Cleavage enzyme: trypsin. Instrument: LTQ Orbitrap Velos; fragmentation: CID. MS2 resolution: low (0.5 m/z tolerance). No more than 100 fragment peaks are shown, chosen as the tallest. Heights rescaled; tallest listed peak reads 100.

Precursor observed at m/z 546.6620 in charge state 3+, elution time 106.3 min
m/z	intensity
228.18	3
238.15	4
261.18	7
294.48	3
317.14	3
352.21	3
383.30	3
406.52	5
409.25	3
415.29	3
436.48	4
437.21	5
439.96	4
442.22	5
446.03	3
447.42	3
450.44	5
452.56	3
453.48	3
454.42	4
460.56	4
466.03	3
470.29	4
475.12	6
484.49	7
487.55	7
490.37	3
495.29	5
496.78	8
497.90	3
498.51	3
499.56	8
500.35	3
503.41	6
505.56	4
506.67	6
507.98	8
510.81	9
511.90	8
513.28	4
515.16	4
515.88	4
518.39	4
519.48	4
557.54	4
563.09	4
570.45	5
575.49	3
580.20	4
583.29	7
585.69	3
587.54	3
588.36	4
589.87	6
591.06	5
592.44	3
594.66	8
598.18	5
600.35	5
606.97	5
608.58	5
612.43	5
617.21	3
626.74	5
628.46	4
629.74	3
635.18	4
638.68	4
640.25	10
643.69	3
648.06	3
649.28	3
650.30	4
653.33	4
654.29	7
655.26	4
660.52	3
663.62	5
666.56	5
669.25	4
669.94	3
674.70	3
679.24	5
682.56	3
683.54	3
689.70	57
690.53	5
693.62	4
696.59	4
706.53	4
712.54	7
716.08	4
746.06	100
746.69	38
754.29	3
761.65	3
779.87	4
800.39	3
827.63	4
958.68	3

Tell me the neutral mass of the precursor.
By the relation M = (m/z − 1.00728) × 3, M is 1636.964 Da.

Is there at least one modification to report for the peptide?
The answer is no.

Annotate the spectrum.
  228.18 b2
  261.18 y2
  470.29 b4
  640.25 b11^2+
  689.70 b12^2+
  712.54 b6
  746.06 b13^2+

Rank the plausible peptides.
VKELLEDPKLLVLE
Chance of being right: 0.95

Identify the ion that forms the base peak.
The peak at m/z 746.06 is b13^2+: the first 13 residues (VKELLEDPKLLVL), charge 2+.

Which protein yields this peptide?
HlyD family efflux transporter periplasmic adaptor subunit (GOC85_00110, A0A847TJK2), residues 513 to 526 (other genes whose proteins hold it: 2).

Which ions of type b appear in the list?
b2, b4, b6, b11, b12 and b13.

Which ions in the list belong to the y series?
y2.